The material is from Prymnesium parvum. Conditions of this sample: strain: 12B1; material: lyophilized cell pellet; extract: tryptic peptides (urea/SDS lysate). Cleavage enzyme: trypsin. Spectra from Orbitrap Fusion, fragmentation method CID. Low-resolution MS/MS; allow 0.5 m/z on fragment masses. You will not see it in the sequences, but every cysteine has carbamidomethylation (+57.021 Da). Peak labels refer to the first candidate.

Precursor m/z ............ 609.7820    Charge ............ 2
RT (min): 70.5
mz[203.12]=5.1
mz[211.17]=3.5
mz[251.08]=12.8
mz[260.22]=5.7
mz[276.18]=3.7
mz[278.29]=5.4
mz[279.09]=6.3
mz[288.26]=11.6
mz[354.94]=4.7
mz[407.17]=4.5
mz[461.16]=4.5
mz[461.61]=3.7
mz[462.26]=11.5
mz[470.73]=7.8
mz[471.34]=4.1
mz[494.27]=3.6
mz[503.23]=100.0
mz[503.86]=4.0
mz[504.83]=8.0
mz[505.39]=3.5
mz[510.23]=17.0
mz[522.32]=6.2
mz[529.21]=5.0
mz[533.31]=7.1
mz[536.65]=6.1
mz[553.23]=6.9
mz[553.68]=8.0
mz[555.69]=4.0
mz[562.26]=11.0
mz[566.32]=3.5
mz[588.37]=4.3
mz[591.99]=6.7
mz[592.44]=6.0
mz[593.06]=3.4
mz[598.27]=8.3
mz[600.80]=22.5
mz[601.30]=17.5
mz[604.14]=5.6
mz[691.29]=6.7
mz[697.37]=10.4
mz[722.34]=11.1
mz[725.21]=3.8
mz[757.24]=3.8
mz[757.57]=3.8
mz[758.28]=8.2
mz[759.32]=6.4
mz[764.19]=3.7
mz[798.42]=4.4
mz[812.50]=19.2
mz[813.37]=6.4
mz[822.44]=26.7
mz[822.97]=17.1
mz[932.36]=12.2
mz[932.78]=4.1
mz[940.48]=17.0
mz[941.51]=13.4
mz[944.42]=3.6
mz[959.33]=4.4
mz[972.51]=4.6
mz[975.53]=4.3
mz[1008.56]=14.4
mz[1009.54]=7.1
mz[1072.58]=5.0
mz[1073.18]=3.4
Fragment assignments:
278.29  y(2) +MK
505.39  y(4) +NI
562.26  y(5) +G
812.50  y(7) +SY
940.48  y(8) +Q
279.09  b(2) +FM
407.17  b(3) +Q
494.27  b(4) +S
1072.58  b(9)
260.22  y(2)-H2O
697.37  b(6)-NH3
251.08  a(2)
600.80  prec-H2O++
813.37  y(7) 13C
Interpretation: FMQSYGNIMK (confidence 99%)
Calculated monoisotopic mass: 1217.5573 Da | Intensity explained: 23% | Bond coverage: 7 of 9 | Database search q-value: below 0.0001 | Protein: Signal recognition particle 14 kDa protein (AB1Y20_023549, A0AB34JHE1) | Precursor neutral mass: 1217.549 Da